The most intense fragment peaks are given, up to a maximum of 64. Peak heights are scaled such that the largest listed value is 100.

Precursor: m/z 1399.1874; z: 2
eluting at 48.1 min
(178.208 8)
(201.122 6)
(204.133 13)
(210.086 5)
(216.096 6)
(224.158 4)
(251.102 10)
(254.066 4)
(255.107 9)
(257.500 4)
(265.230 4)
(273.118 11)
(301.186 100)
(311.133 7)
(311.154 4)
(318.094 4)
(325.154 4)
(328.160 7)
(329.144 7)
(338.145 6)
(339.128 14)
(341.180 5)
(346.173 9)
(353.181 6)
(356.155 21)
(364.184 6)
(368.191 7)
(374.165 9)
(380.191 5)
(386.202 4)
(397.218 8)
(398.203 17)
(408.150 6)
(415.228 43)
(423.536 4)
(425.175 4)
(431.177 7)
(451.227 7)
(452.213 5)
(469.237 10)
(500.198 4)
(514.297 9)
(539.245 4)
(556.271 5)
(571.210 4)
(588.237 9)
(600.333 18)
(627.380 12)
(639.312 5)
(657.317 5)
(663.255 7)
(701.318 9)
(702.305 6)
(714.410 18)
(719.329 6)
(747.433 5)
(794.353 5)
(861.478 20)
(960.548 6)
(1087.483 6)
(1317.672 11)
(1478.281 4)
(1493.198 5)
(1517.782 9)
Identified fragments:
y2 +GK	204.13
y3 +P	301.19
y4 +N	415.23
y5 +V	514.30
y6 +L	627.38
y7 +S	714.41
y8 +F	861.48
y9 +V	960.55
y12 +ENN	1317.67
y14 +SI	1517.78
b2 +TN	216.10
b3 +G	273.12
b4 +T	374.17
y4-18	397.22
y4-17	398.20
b3-18	255.11
b4-18	356.16
b5-18	469.24
b6-18	556.27
b7-18	719.33
a4	346.17
internal-IS	201.12
internal-SY	251.10
internal-SDD	318.09
internal-NNV	328.16
internal-ISY	364.18
internal-VNPG	368.19
internal-NGTI	386.20
internal-LSDD	431.18
Top candidate: TNGTISYLSDDLSIENNVFSLVNPGK, probability 0.99
PTMs: none
Calculated mass: 2796.3818 Da
Matched intensity: 66%
Cleavages seen: 13 of 25
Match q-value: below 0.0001
Protein match: Hypothetical lipoprotein (Fjoh_0092, A5FNU6)
Organism: Flavobacterium johnsoniae
Measured neutral mass: 2796.360 Da
Order not shown by the fragments: T1-N2, I5-L12, S13-I14, E15-N17, G25-K26

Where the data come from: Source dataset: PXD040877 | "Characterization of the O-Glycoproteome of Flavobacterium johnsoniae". This sample is of Flavobacterium johnsoniae UW101 origin. Conditions of this sample: strain: UW101; material: soluble fraction; extract: SDS-PAGE gel bands, trypsin digest. Enzymatic digestion was performed using trypsin. The mass spectrometer was Orbitrap Fusion Lumos.